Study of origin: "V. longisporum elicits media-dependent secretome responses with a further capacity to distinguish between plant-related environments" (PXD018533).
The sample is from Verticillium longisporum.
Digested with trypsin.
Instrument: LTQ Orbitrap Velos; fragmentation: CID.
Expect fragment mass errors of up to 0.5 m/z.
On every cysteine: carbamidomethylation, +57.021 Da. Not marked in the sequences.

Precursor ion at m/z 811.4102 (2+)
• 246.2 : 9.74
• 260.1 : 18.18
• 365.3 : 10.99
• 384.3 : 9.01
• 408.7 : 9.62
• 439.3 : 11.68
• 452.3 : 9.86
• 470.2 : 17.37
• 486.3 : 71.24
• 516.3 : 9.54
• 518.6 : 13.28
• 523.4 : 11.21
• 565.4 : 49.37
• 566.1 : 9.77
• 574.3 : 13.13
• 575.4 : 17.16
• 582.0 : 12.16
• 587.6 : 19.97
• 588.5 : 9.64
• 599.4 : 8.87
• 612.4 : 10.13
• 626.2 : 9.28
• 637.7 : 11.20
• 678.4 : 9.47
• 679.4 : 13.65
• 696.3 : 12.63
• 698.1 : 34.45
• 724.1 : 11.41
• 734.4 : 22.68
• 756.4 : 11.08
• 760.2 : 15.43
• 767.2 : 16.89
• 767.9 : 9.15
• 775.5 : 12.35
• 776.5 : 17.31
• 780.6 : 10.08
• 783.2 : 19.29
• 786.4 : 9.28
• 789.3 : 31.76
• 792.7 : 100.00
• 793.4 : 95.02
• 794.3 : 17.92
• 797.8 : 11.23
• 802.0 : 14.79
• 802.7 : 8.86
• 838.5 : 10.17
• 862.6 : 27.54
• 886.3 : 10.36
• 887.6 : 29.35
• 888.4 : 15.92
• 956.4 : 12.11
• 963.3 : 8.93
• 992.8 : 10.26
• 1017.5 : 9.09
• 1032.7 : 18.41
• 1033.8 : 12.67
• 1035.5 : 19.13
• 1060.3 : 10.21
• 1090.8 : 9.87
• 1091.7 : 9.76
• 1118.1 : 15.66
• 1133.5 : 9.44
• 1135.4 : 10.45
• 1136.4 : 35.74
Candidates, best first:
#1 MTDELGLQFTPELK 99%
Formula: C72H116N16O24S; Calculated monoisotopic mass: 1620.8069 Da; Precursor error: -0.7 ppm; Bond coverage: 6 of 13; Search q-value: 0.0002; Observed mass: 1620.806 Da
Matched peaks:
260.1  y2
486.3  y4
734.4  y6
862.6  y7
1032.7  y9
760.2  b7
888.4  b8
1035.5  b9
1136.4  b10
1017.5  b9-H2O
802.7  precursor-H2O²⁺
1033.8  y9 M+1